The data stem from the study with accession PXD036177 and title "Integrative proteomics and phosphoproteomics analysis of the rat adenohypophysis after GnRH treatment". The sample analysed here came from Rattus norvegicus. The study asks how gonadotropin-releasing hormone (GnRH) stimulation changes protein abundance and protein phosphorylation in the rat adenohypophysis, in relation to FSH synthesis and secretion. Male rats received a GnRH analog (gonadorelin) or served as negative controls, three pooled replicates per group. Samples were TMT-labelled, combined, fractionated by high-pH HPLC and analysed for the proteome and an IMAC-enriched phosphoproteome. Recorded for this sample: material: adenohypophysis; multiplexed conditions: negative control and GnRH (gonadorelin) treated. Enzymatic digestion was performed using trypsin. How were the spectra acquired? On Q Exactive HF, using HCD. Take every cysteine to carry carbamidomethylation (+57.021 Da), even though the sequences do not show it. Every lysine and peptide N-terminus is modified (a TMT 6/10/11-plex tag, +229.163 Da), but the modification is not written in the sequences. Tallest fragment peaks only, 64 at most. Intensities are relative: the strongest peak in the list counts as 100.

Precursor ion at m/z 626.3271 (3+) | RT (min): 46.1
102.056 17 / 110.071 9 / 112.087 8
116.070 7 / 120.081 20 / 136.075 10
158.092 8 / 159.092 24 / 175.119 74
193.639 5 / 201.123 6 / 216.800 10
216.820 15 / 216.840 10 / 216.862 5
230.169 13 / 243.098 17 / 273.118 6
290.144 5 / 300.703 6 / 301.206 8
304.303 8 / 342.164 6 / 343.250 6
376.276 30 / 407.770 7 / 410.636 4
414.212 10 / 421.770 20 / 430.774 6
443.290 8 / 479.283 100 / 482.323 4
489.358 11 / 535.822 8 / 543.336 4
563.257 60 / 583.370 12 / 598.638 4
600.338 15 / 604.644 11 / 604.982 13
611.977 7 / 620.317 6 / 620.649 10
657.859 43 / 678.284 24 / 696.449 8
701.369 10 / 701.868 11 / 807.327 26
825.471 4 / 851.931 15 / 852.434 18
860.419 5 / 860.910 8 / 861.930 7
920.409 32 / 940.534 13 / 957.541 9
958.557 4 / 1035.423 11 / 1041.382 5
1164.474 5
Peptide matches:
1. RLTLEDLEDSWDR (confidence 99%)
Calculated mass: 1875.9529 Da
Precursor error: +3.5 ppm
Explained intensity: 69%
Protein: Pre-mRNA-processing-splicing factor 8 (Prpf8, G3V6H2)
Protein positions: 1402-1414
Organism: Rattus norvegicus
Precursor neutral mass: 1875.959 Da
Residues the ladder does not order: L2-T3
Identified fragments: 479.283: b(6)^2+ | 175.119: y(1) | 563.257: y(4) | 657.859: b(9)^2+ | 920.409: y(7) | 807.327: y(6) | 159.092: imm W | 678.284: y(5) | 421.770: b(5)^2+ | 852.434: b(12)^2+ M+1 | 102.056: imm E | 851.931: b(12)^2+ | 600.338: b(8)^2+ | 940.534: b(6)-NH3 | 230.169: cleaved tag | 583.370: b(3)-NH3 | 1035.423: y(8) | 701.868: b(10)^2+ M+1 | 620.649: precursor-NH3^3+ | 701.369: b(10)^2+ | 957.541: b(6) | 112.087: imm R-NH3 | 696.449: b(4)-NH3 | 535.822: b(7)^2+ | 158.092: y(1)-NH3 | 620.317: precursor-H2O^3+ | 273.118: y(2)-NH3 | 300.703: b(3)^2+ | 193.639: b(1)^2+ | 290.144: y(2) | 1164.474: y(9) | 482.323: b(2)-NH3